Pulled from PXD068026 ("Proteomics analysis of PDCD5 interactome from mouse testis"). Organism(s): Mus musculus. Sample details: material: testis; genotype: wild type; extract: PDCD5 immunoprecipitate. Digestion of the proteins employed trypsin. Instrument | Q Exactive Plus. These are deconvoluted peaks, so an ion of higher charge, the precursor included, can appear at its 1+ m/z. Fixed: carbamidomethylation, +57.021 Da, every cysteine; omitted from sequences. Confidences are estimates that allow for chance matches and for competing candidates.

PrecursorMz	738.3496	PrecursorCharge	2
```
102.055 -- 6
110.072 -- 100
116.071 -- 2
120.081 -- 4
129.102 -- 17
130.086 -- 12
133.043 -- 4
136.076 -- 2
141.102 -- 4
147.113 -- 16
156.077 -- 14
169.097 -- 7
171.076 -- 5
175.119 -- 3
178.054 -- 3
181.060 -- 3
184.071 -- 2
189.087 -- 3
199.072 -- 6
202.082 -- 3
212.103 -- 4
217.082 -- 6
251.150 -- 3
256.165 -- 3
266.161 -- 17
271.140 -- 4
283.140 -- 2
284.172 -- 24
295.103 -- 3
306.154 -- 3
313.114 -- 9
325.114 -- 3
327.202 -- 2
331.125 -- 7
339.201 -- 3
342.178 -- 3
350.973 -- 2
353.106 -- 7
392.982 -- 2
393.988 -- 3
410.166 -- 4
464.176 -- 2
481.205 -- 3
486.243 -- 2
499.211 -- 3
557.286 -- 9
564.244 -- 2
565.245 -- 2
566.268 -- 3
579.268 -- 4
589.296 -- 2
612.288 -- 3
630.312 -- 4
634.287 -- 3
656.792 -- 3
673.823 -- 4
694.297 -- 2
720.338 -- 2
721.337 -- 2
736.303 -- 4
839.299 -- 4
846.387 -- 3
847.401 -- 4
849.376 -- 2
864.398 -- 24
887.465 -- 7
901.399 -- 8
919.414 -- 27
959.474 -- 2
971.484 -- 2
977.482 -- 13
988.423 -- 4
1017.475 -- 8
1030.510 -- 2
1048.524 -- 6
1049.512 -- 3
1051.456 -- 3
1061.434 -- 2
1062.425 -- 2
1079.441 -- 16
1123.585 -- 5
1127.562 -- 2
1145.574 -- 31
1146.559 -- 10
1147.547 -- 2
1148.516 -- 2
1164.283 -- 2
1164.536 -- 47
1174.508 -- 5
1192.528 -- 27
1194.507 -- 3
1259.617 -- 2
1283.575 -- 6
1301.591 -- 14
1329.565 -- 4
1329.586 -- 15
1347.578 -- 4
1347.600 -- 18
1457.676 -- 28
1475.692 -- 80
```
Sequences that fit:
  ESNPALGIDCLHK with a sodium ion in place of a proton (+21.982 Da); the site is not settled (90%)
Protein: T-complex protein 1 subunit epsilon (Cct5, P80316); Residues: 484-496; Organism: Mus musculus
Fragment ions:
ion	m/z
a1	102.055
immonium H	110.072
y1-H2O	129.102
y1-NH3	130.086
immonium C(cam)	133.043
int PA-CO	141.102
y1	147.113
int PA	169.097
int SN-H2O	184.071
a2	189.087
b2-H2O	199.072
int SN	202.082
int NP	212.103
b2	217.082
int LH	251.150
y2-H2O	266.161
int NPA	283.140
y2	284.172
b3-H2O	313.114
b3	331.125
int PALG	339.201
b4-H2O	410.166
b5-H2O	481.205
b5	499.211
y4	557.286
int PALGID(na)	589.296
y11++	630.312
y12++	673.823
y5	694.297
y7-H2O	846.387
y7	864.398
b9-H2O	901.399
b9	919.414
y8-H2O	959.474
y8	977.482
y9-H2O	1030.510
y9	1048.524
b10-H2O	1061.434
b10-NH3	1062.425
b10	1079.441
y10-H2O	1127.562
y10	1145.574
a11	1164.536
b11-H2O	1174.508
b11	1192.528
y11	1259.617
a12	1301.591
b12	1329.586
parent	1475.692